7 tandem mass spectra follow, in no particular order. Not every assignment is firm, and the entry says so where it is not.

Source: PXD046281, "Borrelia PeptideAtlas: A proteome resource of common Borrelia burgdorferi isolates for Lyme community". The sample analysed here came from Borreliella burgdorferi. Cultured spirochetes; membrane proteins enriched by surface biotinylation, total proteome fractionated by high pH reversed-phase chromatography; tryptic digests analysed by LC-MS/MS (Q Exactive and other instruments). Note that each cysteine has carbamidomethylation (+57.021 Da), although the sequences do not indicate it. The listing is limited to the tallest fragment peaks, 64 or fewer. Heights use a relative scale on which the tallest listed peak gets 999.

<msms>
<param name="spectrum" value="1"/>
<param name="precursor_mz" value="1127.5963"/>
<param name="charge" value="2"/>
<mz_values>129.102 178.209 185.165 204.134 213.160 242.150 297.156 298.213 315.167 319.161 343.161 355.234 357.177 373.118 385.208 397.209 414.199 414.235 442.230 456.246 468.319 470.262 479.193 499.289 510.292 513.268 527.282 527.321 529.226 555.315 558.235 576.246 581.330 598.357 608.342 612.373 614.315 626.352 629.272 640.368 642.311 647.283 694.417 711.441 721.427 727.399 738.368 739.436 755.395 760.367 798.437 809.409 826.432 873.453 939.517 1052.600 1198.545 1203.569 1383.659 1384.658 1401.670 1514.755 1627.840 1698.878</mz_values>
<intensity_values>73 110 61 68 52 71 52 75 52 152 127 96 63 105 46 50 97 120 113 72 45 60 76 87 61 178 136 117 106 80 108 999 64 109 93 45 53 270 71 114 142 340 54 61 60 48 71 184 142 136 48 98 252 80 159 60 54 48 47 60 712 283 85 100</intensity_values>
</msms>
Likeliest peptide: IVGDGIAILPTSNELLAPCDGK picked at isotope +1
Assignment confidence: almost certain, 99%
Not ruled out: none found
Explained peaks: {"y1-H2O": 129.102, "a2": 185.165, "y2": 204.134, "b2": 213.160, "internal GIA": 242.150, "internal IAI": 298.213, "y3": 319.161, "internal GDGI": 343.161, "internal GIAI": 355.234, "internal NEL": 357.177, "internal PCD": 373.118, "b4": 385.208, "a5": 414.235, "b5": 442.230, "internal NELL": 470.262, "y4": 479.193, "a6": 527.321, "internal PTSNE": 529.226, "b6": 555.315, "y5-H2O": 558.235, "y5": 576.246, "a7": 598.357, "b7-H2O": 608.342, "b7": 626.352, "y6-H2O": 629.272, "internal PTSNEL": 642.311, "y6": 647.283, "a8": 711.441, "b8-H2O": 721.427, "b8": 739.436, "y7": 760.367, "y8": 873.453, "y11": 1203.569, "y13-H2O": 1383.659, "y13-H2O iso1": 1384.658, "y13": 1401.670, "y14": 1514.755, "y15": 1627.840, "y16": 1698.878}

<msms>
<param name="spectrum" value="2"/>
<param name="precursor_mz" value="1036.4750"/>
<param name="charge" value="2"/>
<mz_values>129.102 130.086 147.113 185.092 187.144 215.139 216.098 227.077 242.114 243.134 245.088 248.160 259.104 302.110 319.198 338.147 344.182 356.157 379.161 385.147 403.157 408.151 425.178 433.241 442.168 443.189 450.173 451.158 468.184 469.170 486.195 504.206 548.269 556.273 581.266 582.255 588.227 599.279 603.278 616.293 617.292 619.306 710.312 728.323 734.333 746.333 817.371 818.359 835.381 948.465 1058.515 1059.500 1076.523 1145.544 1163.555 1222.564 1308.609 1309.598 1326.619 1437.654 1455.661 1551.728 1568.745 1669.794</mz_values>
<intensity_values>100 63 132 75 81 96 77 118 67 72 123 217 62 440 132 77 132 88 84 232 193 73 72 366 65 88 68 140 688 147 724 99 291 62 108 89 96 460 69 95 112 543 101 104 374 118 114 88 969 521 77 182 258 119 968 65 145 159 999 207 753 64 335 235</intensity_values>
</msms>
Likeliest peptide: [Acetyl]-SN[Deamidated]GTTLEYSQITDADNATK
Assignment confidence: highly likely, 90%
Not ruled out: none found
Explained peaks: {"y1-H2O": 129.102, "y1-NH3": 130.086, "y1": 147.113, "internal TL-CO": 187.144, "internal TL": 215.139, "internal SQ": 216.098, "internal LE": 243.134, "y2": 248.160, "y3": 319.198, "internal TLE": 344.182, "internal YSQ": 379.161, "y4": 433.241, "y5": 548.269, "y6": 619.306, "y7": 734.333, "y8-H2O": 817.371, "y8-NH3": 818.359, "y8": 835.381, "y9": 948.465, "y10-H2O": 1058.515, "y10-NH3": 1059.500, "y10": 1076.523, "y11-H2O": 1145.544, "y11": 1163.555, "y12-H2O": 1308.609, "y12-NH3": 1309.598, "y12": 1326.619, "y13-H2O": 1437.654, "y13": 1455.661, "y14-NH3": 1551.728, "y14": 1568.745, "y15": 1669.794}

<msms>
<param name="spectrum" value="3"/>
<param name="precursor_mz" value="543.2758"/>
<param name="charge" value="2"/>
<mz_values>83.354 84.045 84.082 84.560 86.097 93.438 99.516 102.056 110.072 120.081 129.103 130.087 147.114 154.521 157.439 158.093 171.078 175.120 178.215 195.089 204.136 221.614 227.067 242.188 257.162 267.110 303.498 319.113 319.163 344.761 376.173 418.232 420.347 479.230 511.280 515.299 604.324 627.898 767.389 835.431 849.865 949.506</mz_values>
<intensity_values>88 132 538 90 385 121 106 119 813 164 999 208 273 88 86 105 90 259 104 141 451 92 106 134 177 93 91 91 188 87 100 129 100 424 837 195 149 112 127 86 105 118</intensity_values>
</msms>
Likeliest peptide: HGM[Oxidation]VNLVDGK
Assignment confidence: almost certain, 99%
Not ruled out: none found
Explained peaks: {"immonium K-NH3": 84.082, "immonium L/I": 86.097, "immonium H": 110.072, "y1-H2O": 129.103, "y1-NH3": 130.087, "y1": 147.114, "b2": 195.089, "y2": 204.136, "y3": 319.163, "y4": 418.232, "precursor-CH4SO^2+": 511.280, "b6-CH4SO": 604.324, "b7": 767.389}

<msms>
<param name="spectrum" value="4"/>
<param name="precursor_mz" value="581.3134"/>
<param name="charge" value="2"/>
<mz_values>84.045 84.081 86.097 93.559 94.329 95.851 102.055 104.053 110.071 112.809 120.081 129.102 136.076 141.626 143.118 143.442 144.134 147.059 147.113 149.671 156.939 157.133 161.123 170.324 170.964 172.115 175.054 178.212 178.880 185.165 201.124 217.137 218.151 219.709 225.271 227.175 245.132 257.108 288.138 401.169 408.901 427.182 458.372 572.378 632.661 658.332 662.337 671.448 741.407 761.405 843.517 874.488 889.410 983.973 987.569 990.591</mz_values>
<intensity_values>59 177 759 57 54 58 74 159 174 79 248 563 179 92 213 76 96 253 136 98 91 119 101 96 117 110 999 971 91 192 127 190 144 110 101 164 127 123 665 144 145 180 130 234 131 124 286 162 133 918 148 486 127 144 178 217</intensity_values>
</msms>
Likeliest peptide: [Acetyl]-MLIVDESLAK picked at isotope +1
Assignment confidence: highly likely, 90%
Not ruled out: none found
Explained peaks: {"immonium E-H2O": 84.045, "immonium K-NH3": 84.081, "immonium L/I": 86.097, "immonium E": 102.055, "immonium M": 104.053, "y1-H2O": 129.102, "y1": 147.113, "y2-NH3": 201.124, "y2": 218.151, "y6": 662.337, "y7": 761.405, "y8": 874.488, "y9": 987.569}

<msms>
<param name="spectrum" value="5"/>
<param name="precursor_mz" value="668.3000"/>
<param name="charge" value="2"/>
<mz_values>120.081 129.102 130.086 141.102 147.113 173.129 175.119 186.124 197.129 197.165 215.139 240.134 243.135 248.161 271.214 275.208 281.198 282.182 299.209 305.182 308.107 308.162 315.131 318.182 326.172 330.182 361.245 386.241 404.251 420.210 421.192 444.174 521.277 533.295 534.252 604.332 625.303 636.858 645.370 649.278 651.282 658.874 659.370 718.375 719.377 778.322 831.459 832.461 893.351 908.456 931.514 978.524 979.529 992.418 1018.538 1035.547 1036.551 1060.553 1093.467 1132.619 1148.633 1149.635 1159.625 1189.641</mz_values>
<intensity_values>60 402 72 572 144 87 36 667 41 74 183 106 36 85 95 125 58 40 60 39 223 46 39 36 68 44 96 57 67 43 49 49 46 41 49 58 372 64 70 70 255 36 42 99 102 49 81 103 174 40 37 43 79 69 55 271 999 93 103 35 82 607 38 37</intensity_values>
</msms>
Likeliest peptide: no confident match

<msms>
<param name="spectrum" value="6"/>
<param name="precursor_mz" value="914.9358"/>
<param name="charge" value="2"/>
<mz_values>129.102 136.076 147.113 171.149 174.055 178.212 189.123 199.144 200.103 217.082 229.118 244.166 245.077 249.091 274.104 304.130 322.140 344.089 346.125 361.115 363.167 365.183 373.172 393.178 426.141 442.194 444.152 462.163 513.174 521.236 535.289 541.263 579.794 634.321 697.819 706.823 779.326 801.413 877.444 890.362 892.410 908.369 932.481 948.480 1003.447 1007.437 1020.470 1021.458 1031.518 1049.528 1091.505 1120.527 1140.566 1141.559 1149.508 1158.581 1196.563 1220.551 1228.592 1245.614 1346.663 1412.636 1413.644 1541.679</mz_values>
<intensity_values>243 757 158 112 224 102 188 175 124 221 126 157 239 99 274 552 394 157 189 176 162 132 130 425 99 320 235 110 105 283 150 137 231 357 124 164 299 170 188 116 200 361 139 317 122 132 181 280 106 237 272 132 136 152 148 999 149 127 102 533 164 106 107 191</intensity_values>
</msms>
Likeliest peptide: ASYAQIKDATM[Oxidation]TDEVVA
Assignment confidence: almost certain, 99%
Not ruled out: none found
Explained peaks: {"immonium Y": 136.076, "y2": 189.123, "b3-H2O": 304.130, "b3": 322.140, "internal TDE": 346.125, "internal YAQ": 363.167, "a4": 365.183, "b4": 393.178, "b5": 521.236, "b6": 634.321, "b13-H2O^2+": 697.819, "b13^2+": 706.823, "b8": 877.444, "b9": 948.480, "y10-CH4SO": 1003.447, "b10-H2O": 1031.518, "b10": 1049.528, "b11": 1196.563, "b13": 1412.636, "b13 iso1": 1413.644, "b14": 1541.679}

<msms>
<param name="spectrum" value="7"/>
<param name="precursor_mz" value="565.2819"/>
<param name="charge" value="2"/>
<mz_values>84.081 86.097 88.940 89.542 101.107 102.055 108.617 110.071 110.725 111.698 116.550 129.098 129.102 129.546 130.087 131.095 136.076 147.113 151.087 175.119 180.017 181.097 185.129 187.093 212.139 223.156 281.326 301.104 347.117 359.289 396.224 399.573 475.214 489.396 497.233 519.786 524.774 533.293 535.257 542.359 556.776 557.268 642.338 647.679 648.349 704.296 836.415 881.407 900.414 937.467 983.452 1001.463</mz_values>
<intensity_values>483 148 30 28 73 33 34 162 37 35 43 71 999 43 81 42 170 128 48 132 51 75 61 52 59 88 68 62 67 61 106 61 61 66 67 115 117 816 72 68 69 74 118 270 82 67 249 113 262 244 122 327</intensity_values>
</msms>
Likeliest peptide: unknown